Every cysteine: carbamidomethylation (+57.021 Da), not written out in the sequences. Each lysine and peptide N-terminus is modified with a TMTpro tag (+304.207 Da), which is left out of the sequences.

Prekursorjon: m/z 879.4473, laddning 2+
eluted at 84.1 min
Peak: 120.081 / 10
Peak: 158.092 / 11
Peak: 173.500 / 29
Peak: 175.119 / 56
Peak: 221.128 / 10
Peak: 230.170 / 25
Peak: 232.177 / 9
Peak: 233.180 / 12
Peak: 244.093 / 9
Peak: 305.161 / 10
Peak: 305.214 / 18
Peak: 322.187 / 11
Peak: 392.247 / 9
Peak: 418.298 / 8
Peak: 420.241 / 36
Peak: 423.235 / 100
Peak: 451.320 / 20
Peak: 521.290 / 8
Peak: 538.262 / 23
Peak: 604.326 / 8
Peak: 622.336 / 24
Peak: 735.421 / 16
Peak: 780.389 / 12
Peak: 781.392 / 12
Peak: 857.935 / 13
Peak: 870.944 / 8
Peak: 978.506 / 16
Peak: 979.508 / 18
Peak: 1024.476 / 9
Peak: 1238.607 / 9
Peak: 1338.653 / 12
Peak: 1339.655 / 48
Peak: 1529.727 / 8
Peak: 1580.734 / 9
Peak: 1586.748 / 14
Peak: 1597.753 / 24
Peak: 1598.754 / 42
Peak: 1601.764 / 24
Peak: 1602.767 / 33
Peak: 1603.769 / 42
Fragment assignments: 120.081 -> imm F; 158.092 -> y1-NH3; 175.119 -> y1; 244.093 -> internal-NE; 305.161 -> y2-NH3; 305.214 -> tag ion; 322.187 -> y2; 392.247 -> a1; 420.241 -> b1; 423.235 -> y3; 521.290 -> b2; 538.262 -> y4; 604.326 -> b3-H2O; 622.336 -> b3; 735.421 -> b4; 780.389 -> y6; 781.392 -> y6 isotope; 978.506 -> b6; 979.508 -> b6 isotope; 1338.653 -> y11
What it could be:
1. DTTINEIEDTFR, probability 99%
Modifications: only the fixed ones
Formula: C69[13C]7H121N17[15N]2O28
Monoisotopic mass: 1756.8804 Da
Precursor mass error: -0.2 ppm
Intensity explained: 52%
Bond coverage: 9 of 11
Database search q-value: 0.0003
Measured neutral mass: 1756.880 Da

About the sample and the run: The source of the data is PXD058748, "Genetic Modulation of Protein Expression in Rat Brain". This one is from Rattus norvegicus. Sample conditions: material: whole brain. Protein cleavage by trypsin. Instrument: Orbitrap Fusion; fragmentation: HCD.